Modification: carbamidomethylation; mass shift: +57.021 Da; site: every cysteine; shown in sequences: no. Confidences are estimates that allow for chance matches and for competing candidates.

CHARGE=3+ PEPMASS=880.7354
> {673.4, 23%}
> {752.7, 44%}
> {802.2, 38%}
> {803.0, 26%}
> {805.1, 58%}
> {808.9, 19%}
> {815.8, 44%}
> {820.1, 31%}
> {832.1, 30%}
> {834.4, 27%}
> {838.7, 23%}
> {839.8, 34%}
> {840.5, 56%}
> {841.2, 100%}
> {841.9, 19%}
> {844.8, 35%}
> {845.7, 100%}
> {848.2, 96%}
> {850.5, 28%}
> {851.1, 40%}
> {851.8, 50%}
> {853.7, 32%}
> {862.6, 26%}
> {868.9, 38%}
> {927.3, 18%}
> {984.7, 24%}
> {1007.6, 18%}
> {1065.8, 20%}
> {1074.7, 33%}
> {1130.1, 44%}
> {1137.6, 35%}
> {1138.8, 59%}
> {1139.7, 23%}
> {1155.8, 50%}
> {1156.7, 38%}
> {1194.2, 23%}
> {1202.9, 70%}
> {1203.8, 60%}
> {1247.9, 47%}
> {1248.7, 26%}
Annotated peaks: none
Peptide call: unassigned
Neutral mass: 2639.184 Da

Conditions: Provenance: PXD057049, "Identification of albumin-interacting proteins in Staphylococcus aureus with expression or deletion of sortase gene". Sample: Staphylococcus aureus. The sample: genotype: srtA deletion; treatment: albumin bait; extract: albumin pull-down. The protease used was trypsin. Setup: LTQ Orbitrap Elite, CID. Expect fragment mass errors of up to 0.5 m/z.